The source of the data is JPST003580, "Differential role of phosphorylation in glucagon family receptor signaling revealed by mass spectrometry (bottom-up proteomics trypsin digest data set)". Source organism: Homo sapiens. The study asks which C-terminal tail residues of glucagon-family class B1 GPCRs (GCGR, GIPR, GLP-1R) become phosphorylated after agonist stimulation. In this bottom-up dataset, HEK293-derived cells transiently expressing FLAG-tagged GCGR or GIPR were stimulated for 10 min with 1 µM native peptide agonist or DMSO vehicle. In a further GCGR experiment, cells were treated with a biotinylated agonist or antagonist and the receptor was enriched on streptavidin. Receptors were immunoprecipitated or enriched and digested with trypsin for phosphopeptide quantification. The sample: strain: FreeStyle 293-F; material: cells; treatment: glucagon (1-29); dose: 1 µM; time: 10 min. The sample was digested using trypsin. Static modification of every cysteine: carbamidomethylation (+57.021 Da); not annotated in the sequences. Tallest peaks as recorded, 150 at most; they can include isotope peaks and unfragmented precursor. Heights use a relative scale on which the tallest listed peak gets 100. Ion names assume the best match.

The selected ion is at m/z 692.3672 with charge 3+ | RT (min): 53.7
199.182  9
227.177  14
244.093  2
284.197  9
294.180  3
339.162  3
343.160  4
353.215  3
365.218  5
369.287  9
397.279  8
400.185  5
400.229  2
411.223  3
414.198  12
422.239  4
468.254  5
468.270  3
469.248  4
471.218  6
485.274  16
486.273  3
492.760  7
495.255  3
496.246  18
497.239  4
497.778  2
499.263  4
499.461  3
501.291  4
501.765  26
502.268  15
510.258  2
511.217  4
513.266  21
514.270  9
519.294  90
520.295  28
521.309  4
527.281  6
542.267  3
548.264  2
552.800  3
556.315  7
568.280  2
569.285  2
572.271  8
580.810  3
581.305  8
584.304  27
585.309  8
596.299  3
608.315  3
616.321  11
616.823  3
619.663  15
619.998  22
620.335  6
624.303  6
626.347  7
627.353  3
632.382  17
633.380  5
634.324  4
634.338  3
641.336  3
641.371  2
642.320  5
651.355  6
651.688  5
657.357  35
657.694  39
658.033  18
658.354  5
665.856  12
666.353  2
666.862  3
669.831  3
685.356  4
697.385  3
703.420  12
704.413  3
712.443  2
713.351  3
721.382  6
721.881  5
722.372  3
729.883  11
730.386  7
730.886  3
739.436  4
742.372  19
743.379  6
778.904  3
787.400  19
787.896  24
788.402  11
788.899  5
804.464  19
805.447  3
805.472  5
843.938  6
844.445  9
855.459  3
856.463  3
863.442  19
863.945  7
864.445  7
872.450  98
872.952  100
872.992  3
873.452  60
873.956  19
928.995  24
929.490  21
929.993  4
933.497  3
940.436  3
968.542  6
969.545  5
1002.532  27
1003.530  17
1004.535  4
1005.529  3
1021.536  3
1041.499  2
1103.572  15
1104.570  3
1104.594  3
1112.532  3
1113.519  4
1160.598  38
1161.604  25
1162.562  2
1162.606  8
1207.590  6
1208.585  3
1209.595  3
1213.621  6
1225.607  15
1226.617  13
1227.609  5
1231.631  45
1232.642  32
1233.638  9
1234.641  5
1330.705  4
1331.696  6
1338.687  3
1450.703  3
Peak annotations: nothing assigned
Suggested sequence: no reliable match
Measured neutral mass: 2074.080 Da